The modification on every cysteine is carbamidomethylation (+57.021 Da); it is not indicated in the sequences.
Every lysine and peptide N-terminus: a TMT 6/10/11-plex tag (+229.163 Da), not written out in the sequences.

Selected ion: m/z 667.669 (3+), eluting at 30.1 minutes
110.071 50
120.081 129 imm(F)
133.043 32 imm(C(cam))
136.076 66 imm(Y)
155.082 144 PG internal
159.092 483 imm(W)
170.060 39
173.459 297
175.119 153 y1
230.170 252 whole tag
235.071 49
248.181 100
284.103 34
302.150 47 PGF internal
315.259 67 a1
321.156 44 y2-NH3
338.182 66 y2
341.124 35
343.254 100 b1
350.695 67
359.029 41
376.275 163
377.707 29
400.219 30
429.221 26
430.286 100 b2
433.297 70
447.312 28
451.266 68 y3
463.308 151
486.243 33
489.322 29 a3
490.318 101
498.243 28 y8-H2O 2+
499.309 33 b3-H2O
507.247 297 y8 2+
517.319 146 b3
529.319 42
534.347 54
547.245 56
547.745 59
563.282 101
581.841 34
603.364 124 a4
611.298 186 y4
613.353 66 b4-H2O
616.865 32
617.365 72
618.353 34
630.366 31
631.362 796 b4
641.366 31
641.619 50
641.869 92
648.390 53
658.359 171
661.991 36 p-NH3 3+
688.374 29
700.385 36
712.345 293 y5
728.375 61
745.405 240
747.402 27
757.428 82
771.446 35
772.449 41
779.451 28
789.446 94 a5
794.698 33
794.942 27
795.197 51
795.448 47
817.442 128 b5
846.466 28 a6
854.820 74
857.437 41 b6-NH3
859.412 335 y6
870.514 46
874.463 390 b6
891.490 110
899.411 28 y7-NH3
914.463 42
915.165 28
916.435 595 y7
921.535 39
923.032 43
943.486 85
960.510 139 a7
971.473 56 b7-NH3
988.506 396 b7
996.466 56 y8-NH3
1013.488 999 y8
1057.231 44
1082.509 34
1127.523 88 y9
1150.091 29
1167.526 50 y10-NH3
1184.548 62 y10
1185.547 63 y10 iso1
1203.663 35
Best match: ISSNWGNPGFTCLYR (confident, 99%)
Elemental formula: C87[13C]4H134N23[15N]O25S | Calculated monoisotopic mass: 1999.9777 Da | Bond coverage: 14 of 14 | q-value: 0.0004 | Protein: SUN domain-containing protein 5 (SUN5, Q8TC36) | Protein positions: 342-356 | Taxon: Homo sapiens | Measured neutral mass: 1999.985 Da

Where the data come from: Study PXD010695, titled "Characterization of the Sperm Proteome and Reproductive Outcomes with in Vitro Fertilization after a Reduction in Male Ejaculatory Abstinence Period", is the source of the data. The sample originates from Homo sapiens. Recorded for this sample: material: sperm from semen; clinical group: normal. Peptides were produced with trypsin as the protease. These are HCD spectra acquired on Orbitrap Fusion.